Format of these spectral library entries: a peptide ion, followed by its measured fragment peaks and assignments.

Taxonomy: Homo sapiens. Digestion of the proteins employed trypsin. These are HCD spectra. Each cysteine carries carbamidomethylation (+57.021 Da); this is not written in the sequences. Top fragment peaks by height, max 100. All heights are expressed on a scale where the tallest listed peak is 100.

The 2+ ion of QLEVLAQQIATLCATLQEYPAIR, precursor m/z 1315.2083
101.072 32 a1
102.055 15 imm E
110.072 6
120.081 25
129.102 14
136.076 13 imm Y
138.055 24
141.102 6 int(PA-28)
169.097 14 int(PA)
169.134 6
175.119 49 y1
183.077 6
183.113 11
185.128 12 int(LA)
185.165 6 int(VL-28)
196.144 16
197.129 33 int(TL-18)
200.102 19 int(AQ)
201.123 6 int(EV-28)
204.087 5
212.165 11
213.160 11 int(VL)
214.155 29 a2
215.139 12 int(TL)
224.139 19 b2-18
225.123 20 b2-17
229.118 27 int(EV)
240.098 11
242.150 69 b2
243.132 24 int(LE)
243.156 7
257.124 22 int(QQ)
268.164 10
271.176 5 y2-17
288.203 12 y2
313.189 21 int(LAQ)
324.192 12 int(LEV-18)
328.161 17 int(AQQ)
341.217 8
342.204 32 int(LEV)
353.182 42 b3-18
354.164 54 b3-17
357.176 6
371.193 82 b3
412.259 5 int(VLAQ)
413.243 14
424.220 11
425.240 30
435.224 6
439.267 18 y4-17
441.247 21 int(LAQQ)
452.251 36 b4-18
453.235 86 b4-17
455.284 6 int(LEVL)
456.293 100 y4
470.261 44 b4
484.277 5
496.275 5
507.260 5
509.308 5
526.327 5
538.325 6
541.298 15
555.336 5
565.330 17 b5-18
566.320 41 b5-17
567.317 10
583.345 16 b5
610.367 5
619.356 63 y5
636.373 13 b6-18
637.363 25 b6-17
638.356 12
654.381 13 b6
748.400 28 y6
764.430 6 b7-18
765.419 10 b7-17
782.434 17 b7
859.427 5 y7-17
876.450 28 y7
892.484 5 b8-18
893.484 19
910.494 14 b8
989.540 29 y8
1006.555 6 b9-17
1090.591 21 y9
1161.636 25 y10
1162.616 11
1321.651 41 y11
1323.635 12
1434.754 28 y12
1435.716 13
1535.781 29 y13
1606.826 45 y14
1719.912 19 y15
1720.880 17
1847.943 6
1976.958 9
2047.017 10
2048.061 5
Probability: 99%

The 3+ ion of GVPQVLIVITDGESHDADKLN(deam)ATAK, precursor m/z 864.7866
185.164 9 int(VL-28)
198.123 14 int(PQ-28)
199.180 3 int(LI-28)
200.139 4 y2-18
201.123 4 y2-17
210.025 2
212.102 4
213.159 12 int(VL)
218.150 5 y2
226.118 100 int(PQ)
227.174 6 int(LI)
228.134 4 int(QV)
242.149 2
243.146 4
270.180 4
297.191 5
308.159 3
316.186 2
319.198 6 y3
325.186 70 int(VPQ)
326.243 13 int(VLI)
341.217 4 int(QVL)
382.209 5 b4
390.233 17 y4
410.278 9
421.246 2
425.310 5 int(VLIV)
438.270 39 int(PQVL)
453.291 3
481.276 8 b5
505.260 7 y5
523.360 4
537.342 3
551.354 21 int(PQVLI)
592.798 3 y11^2+
594.361 4 b6
618.346 5 y6
622.429 2
636.313 7 y12^2+
641.365 3
650.421 14 int(PQVLIV)
707.448 3 b7
720.349 3 y14-18^2+
729.344 25 y14^2+
746.438 12 y7
753.385 3
754.451 2
763.502 3
774.406 3
786.857 9 y15^2+
801.087 3
806.755 3
807.083 12
812.756 42 y23^3+
824.422 3
828.377 3 y16-18^2+
837.381 27 y16^2+
861.470 4 y8
872.453 3
872.777 3
884.916 5 y17-18^2+
893.923 39 y17^2+
920.493 2
925.467 2
932.503 9 y9
934.452 7 y18-18^2+
943.456 69 y18^2+
948.456 3
952.442 3
983.493 2
990.992 5 y19-18^2+
991.501 7 y19-18^2+ isotope
994.531 3
999.999 55 y19^2+
1012.506 3
1047.533 16 y10
1056.543 63 y20^2+
1078.557 4
1097.066 6 y21-18^2+
1106.075 55 y21^2+
1109.550 2
1115.476 3
1161.595 5 y22-17^2+
1170.110 9 y22^2+
1184.592 8 y11
1196.587 5
1218.635 13 y23^2+
1228.571 3
1242.630 3
1253.600 2 y12-18
1271.617 11 y12
1343.662 3
1355.582 2
1457.680 13 y14
1471.711 3
1496.666 3
1572.710 6 y15
1673.760 11 y16
1786.838 6 y17
1885.917 3 y18
Probability: 99%